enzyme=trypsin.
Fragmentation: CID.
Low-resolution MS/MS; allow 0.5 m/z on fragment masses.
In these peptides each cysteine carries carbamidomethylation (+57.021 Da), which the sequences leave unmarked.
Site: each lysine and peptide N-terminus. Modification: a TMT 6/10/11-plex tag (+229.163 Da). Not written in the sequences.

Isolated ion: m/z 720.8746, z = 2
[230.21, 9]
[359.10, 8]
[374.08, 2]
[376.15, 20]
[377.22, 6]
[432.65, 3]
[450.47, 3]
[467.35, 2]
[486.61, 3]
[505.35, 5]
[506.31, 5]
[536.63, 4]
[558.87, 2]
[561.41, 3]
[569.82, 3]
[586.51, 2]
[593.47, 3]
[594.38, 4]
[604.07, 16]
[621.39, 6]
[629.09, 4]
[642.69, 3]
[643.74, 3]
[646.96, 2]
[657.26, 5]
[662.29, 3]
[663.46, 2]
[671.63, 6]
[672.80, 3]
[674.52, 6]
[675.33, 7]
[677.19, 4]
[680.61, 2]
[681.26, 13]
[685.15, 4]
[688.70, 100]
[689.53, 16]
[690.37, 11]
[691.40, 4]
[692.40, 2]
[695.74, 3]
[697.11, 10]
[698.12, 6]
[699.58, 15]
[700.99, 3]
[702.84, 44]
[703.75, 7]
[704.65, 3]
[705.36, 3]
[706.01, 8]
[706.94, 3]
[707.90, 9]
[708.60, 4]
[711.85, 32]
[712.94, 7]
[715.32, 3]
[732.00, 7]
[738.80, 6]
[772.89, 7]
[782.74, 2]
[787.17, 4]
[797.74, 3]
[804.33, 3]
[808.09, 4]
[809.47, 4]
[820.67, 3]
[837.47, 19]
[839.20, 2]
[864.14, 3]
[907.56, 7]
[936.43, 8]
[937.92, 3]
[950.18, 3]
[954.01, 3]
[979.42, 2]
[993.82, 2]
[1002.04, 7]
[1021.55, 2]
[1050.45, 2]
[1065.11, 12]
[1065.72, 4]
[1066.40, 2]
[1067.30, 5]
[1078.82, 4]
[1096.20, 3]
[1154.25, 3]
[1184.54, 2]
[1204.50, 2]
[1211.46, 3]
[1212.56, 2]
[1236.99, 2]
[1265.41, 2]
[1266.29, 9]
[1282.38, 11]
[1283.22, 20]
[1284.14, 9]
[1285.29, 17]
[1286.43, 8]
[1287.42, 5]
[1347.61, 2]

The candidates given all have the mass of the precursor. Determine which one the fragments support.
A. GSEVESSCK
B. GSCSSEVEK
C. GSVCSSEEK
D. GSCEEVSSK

Answer B: GSCSSEVEK. Matches among the b and y ions: 7 for A, 13 for B, 8 for C and 7 for D.

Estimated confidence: very strong, 99%
Assigned peaks: 711.85 = precursor-H2O++, 376.15 = y1, 604.07 = y3, 1065.11 = b8, 707.90 = b5, 936.43 = b7, 359.10 = y1-NH3, 377.22 = y1 13C, 1067.30 = y7, 715.32 = y4-H2O, 374.08 = b2